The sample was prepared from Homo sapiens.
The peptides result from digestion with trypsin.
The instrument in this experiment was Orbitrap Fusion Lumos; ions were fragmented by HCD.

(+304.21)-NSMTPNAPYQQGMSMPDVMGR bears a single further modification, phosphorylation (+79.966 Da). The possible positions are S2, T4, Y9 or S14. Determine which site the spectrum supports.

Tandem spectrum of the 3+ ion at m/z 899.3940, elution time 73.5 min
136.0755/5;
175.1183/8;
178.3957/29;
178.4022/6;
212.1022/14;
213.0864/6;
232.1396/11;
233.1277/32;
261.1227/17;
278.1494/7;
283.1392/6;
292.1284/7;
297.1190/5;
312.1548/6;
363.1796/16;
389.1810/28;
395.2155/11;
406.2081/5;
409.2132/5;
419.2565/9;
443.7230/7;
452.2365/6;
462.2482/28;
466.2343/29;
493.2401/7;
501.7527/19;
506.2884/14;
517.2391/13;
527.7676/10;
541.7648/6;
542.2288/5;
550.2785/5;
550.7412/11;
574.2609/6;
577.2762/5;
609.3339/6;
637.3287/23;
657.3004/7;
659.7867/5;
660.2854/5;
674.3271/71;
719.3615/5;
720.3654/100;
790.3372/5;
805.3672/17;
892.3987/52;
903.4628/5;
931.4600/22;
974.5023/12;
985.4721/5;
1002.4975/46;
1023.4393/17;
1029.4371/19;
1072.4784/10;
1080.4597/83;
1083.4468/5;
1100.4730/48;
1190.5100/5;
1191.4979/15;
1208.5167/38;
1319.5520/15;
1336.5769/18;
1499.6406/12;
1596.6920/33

Answer: T4 ((+304.21)-NSMT(+79.97)PNAPYQQGMSMPDVMGR). Evidence: b2 at 506.2884 and b3 at 637.3287. Fits T4. Does not fit S2. The ion evidence from b6 at 1029.4371, b7 at 1100.4730 and y14 at 1596.6920 matches a modified T4 and not a modification on Y9. It is T4, and not S14, that fits y8 at 892.3987, y10 at 1080.4597 and b7 at 1100.4730.

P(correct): 99%
Explained peaks:
ion	m/z
imm Y	136.0755
y1	175.1183
internal PN	212.1022
internal PD	213.0864
y2	232.1396
internal PY-CO	233.1277
internal PY	261.1227
internal PNA	283.1392
internal YQ	292.1284
internal PDV	312.1548
y3	363.1796
internal PYQ	389.1810
b1	419.2565
y4	462.2482
b2	506.2884
internal PYQQ	517.2391
internal PYQQG	574.2609
y5	577.2762
a3	609.3339
b3	637.3287
y6-NH3	657.3004
y12-H2O++	659.7867
y12-NH3++	660.2854
y6	674.3271
b4-H3PO4	720.3654
y14-NH3++	790.3372
y7	805.3672
y8	892.3987
b6-H3PO4	931.4600
b7-H3PO4	1002.4975
y9	1023.4393
b6	1029.4371
a7	1072.4784
y10	1080.4597
b7-NH3	1083.4468
b7	1100.4730
y11-H2O	1190.5100
y11-NH3	1191.4979
y11	1208.5167
y12-NH3	1319.5520
y12	1336.5769
y13	1499.6406
y14	1596.6920